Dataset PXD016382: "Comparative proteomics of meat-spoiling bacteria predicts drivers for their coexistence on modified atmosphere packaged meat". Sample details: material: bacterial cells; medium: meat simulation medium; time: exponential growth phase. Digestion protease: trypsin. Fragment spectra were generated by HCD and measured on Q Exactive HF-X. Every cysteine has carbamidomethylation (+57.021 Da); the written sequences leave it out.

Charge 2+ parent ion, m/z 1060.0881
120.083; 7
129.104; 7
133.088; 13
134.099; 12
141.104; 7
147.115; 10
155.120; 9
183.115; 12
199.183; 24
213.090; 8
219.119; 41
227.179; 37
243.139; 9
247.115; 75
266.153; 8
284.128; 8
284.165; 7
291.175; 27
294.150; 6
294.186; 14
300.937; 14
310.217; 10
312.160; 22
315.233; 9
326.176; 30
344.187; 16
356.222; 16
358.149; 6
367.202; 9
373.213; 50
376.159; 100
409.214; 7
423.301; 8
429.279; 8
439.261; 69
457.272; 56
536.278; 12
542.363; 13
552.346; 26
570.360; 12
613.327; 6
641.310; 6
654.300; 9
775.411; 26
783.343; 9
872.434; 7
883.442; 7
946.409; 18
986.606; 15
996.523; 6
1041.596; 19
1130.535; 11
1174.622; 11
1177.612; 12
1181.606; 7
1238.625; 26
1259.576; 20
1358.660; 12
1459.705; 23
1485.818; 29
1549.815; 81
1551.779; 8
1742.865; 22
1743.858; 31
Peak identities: y1 = 147.115 | y3 = 373.213 | y4 = 536.278 | y7 = 883.442 | y8 = 996.523 | y10 = 1181.606 | y11 = 1238.625 | y14 = 1549.815 | y14++ = 775.411 | b2 = 227.179 | b3 = 356.222 | b4 = 457.272 | b5 = 570.360 | y1-H2O = 129.104 | y11-CH4SO = 1174.622 | y14-CH4SO = 1485.818 | b4-H2O = 439.261 | b5-H2O = 552.346 | a2 = 199.183 | a4 = 429.279 | a5 = 542.363 | IET-H2O internal = 326.176 | IET internal = 344.187
Candidate: IIETLPTLGGQLSM(ox)LYPEK (prob. 99%)
Molecular formula: C96H159N21O30S | Intensity explained: 46% | Cleavages seen: 11 of 18 | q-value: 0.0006
Likely interfering peptide: M(ox)VEPSVTVEALYENMDFK (2+), giving b2 = 247.115 | y2 = 294.186 | b3 = 376.159 | y3 = 409.214 | y5 = 654.300 | y6 = 783.343 | y7 = 946.409 | y9 = 1130.535 | y10 = 1259.576 | y12 = 1459.705 | y15 = 1742.865